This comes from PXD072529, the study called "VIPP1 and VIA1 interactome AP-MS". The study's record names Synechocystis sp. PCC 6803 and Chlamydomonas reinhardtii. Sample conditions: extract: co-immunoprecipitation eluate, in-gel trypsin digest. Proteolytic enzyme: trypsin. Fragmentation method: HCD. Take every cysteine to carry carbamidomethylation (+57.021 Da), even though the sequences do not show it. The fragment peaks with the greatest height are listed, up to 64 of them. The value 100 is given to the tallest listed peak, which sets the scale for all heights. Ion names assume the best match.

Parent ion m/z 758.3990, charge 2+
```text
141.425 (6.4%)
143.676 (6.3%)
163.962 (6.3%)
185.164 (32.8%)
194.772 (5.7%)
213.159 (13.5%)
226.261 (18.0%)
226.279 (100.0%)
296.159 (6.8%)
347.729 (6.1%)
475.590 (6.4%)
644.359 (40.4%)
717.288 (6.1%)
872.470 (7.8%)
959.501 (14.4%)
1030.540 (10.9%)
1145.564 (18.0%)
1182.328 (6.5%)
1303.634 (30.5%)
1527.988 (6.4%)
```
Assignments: a2 = 185.164, b2 = 213.159, y6 = 644.359, y8 = 872.470, y9 = 959.501, y10 = 1030.540, y11 = 1145.564, y13 = 1303.634
Best match: VLGTDASLDPTAVEK, strong
Precursor error: +0.4 ppm | Share of listed intensity explained: 48% | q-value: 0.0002 | Precursor neutral mass: 1514.783 Da